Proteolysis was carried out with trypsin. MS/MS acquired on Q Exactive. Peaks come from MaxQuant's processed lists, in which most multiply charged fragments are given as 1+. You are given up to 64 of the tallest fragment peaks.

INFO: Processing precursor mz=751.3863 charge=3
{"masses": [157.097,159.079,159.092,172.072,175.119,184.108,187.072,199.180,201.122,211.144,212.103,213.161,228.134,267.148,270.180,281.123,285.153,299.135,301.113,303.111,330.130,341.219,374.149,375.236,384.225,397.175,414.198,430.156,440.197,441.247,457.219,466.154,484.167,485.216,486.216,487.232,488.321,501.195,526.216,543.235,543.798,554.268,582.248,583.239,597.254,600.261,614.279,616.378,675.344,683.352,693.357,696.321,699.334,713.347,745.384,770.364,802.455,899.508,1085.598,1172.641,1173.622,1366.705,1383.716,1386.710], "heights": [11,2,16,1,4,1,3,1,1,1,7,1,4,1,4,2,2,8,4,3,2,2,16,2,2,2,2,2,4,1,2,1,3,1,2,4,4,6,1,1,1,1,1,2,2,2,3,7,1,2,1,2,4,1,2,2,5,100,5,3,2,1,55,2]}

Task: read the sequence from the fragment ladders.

Since the precursor at m/z 751.3863 has charge 3+, its neutral mass is 2251.137 Da.

Start at 19.018 (water plus a proton) and follow the y series from the C-terminus:
y1 175.119: +156.101 = R
y3 375.236: +200.117 = a gap consistent with L/I + S, or T + V
y4 488.321: +113.085 = L/I
y5 616.378: +128.057 = Q
y6 802.455: +186.077 = W
y7 899.508: +97.053 = P
y8 1085.598: +186.090 = W
y9 1172.641: +87.043 = S
Last y ion to MH+: 1079.50 = an open gap

With a proton (1.007) as the starting point, the b ladder from the N-terminus reads:
b ion 157.097: +156.090 = a gap consistent with R, or G + V
b ion 270.180: +113.083 = L/I
b ion 384.225: +114.045 = N
b ion 441.247: +57.022 = G
b ion 699.334: +258.087 = maybe E + E
b ion 770.364: +71.030 = A

Joining the ladders at b 770.364 and y 1172.641: 310.15 = a gap consistent with F + Y

Result: <156.090>LNG<258.087>A<310.15>SWPWQL<200.117>R, incomplete where a mass is shown. L stands for leucine or isoleucine, which have the same mass.

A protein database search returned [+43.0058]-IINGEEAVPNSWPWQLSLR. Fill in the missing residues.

[+43.0058]-I weighs 156.090, for the gap of 156.090.
EE weighs 258.085, for the gap of 258.087.
VPN weighs 310.164, for the gap of 310.15.
SL weighs 200.116, for the gap of 200.117.
Total: 2251.139 Da calculated, 2251.137 Da from the precursor.

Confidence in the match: fairly confident, 90%
Peak labels:
  157.097 b1
  159.092 Imm-W
  172.072 internal NG
  175.119 y1
  184.108 internal PN-CO
  187.072 internal GE
  201.122 internal LS
  212.103 internal PN
  228.134 internal IN
  270.180 b2
  281.123 internal PNS-H2O
  299.135 internal PNS
  301.113 internal NGE
  330.130 internal EEA
  375.236 y3
  384.225 b3
  414.198 internal INGE
  430.156 internal NGEE
  441.247 b4
  485.216 internal PNSW
  488.321 y4
  616.378 y5
  683.352 y11-H2O^2
  699.334 b6
  745.384 p-H2O^3
  770.364 b7
  802.455 y6
  899.508 y7
  1085.598 y8
  1172.641 y9
  1366.705 y11-NH3
  1383.716 y11